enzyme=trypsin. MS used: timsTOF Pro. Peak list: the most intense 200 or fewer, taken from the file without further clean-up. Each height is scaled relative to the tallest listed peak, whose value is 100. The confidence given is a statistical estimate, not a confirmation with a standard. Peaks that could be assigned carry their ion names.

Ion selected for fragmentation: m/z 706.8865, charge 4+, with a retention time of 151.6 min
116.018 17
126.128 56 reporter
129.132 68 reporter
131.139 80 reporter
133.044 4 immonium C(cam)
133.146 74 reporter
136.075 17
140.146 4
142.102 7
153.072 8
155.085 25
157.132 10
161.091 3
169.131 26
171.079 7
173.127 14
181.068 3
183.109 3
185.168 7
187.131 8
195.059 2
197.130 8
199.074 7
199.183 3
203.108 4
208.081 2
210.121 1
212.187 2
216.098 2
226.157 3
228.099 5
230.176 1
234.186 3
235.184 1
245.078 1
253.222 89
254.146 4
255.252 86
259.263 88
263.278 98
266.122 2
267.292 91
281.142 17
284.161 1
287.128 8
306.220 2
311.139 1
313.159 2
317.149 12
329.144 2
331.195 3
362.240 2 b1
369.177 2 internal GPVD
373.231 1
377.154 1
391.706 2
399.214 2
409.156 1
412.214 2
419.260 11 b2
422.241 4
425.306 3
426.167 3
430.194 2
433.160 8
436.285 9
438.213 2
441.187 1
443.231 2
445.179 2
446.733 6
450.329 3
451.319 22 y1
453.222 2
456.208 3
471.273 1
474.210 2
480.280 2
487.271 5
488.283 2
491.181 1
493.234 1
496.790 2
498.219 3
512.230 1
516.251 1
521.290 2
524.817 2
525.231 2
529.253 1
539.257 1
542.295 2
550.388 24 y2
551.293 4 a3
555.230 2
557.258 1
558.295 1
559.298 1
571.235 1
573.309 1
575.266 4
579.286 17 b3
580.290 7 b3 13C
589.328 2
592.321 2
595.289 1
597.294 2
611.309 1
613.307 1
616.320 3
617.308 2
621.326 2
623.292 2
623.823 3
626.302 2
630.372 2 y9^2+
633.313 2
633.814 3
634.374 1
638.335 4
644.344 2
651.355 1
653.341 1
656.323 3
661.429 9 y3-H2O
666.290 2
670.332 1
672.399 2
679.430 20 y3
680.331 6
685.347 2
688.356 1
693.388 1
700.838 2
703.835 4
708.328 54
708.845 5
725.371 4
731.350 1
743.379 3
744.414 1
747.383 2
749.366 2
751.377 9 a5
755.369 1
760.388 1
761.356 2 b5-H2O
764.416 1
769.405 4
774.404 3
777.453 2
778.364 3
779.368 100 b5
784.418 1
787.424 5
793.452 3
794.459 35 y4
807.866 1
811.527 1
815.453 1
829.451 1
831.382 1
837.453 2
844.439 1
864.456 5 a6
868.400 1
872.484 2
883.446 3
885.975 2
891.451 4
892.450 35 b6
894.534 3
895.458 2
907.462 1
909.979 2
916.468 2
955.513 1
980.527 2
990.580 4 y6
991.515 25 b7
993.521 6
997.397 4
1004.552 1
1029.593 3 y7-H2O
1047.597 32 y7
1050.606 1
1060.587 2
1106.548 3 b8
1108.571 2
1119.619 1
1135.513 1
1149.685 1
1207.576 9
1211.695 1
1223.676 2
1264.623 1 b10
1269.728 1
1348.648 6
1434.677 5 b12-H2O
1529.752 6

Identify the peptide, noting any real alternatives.
[TMTpro]-GGC[Carbamidomethyl]EAIVDTGTSLLVGPVDEVK[TMTpro]
Probability correct: 0.99

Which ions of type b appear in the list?
b1, b2, b3, b5, b6, b7, b8 and b10.

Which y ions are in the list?
y1, y2, y3, y4, y6, y7 and y9.

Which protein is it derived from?
Cathepsin D (Ctsd, G3I4W7), residues 284 to 305.